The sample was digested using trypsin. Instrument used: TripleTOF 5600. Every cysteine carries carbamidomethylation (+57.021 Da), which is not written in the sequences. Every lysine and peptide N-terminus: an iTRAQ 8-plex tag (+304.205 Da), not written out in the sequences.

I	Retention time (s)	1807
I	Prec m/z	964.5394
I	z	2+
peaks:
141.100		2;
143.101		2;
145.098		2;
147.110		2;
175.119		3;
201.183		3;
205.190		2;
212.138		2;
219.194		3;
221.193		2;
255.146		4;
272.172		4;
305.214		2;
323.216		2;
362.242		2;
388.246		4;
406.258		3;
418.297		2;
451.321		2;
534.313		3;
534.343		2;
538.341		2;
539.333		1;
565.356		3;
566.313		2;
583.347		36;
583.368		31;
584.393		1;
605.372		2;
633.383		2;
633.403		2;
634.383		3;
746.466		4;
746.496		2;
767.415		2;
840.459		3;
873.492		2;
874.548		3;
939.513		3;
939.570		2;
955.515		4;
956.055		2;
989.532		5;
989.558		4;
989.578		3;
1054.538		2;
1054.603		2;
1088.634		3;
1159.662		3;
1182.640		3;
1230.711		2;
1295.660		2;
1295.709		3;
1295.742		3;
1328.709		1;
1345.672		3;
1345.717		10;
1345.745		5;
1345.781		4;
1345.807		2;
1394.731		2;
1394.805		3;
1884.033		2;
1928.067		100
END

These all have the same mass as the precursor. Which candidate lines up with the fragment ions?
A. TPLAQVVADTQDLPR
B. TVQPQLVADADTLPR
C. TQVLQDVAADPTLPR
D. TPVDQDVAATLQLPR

Best fit: C
Matches (b and y ions) = 3 for A, 5 for B, 16 for C and 3 for D.

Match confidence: 99%
Fragment ions:
ion	m/z
y1	175.119
y2-NH3	255.146
y2	272.172
tag ion	305.214
b1	406.258
b2	534.313
y5-H2O	565.356
y5	583.347
b3	633.383
b4	746.466
y8	840.459
y9	939.513
b6	989.558
y10	1054.538
b7	1088.634
b8	1159.662
b9	1230.711
y12	1295.709
b10-NH3	1328.709
b10	1345.717
p	1928.067